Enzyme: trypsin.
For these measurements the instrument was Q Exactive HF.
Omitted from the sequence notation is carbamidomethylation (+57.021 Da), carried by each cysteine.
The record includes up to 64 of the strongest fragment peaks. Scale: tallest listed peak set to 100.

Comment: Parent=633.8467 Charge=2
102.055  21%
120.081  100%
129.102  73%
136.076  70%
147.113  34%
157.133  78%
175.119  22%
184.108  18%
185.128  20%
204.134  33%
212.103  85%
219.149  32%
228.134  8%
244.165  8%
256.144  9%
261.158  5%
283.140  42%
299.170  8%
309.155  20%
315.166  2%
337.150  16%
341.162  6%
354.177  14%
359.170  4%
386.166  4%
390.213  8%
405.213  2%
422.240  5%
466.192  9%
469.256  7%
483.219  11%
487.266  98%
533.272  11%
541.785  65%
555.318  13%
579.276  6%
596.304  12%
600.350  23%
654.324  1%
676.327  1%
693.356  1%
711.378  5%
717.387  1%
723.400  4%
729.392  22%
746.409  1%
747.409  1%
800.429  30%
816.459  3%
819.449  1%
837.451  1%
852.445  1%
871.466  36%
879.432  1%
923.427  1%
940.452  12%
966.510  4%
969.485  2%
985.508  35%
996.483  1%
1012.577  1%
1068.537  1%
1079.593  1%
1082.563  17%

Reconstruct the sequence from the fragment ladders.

Precursor neutral mass is 1265.679 Da (m/z 633.8467, charge state 2+).

y-ion ladder, read starting at the C-terminus, from H2O plus a proton (19.018):
y1 147.113: +128.095 = K
y2 204.134: +57.021 = G
y3 390.213: +186.079 = W
y4 487.266: +97.053 = P
y5 600.350: +113.084 = L/I
y6 729.392: +129.042 = E
y7 800.429: +71.037 = A
y8 871.466: +71.037 = A
y9 985.508: +114.042 = N
y10 1082.563: +97.055 = P
Final y -> MH+: 184.12 = perhaps A + L/I (order unknown)

From these steps alone: {184.12}PNAAELPWGK. Each L may be isoleucine.

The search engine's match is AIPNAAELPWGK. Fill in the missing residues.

184.12: AI, 184.121 by calculation
The whole peptide comes to 1265.677 Da, against 1265.679 measured.

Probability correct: 99%
Annotation: 487.27 -> y4, 212.10 -> int PN, 157.13 -> a2, 129.10 -> y1-H2O, 541.79 -> y10++, 283.14 -> int PNA, 871.47 -> y8, 985.51 -> y9, 147.11 -> y1, 204.13 -> y2, 800.43 -> y7, 600.35 -> y5, 729.39 -> y6, 102.06 -> imm E, 185.13 -> b2, 184.11 -> int PN-CO, 1082.56 -> y10, 354.18 -> int PNAA, 596.30 -> int PNAAEL, 533.27 -> y10-NH3++, 483.22 -> int PNAAE, 390.21 -> y3, 469.26 -> y4-H2O, 341.16 -> int PWG, 711.38 -> y6-H2O, 386.17 -> int NAAE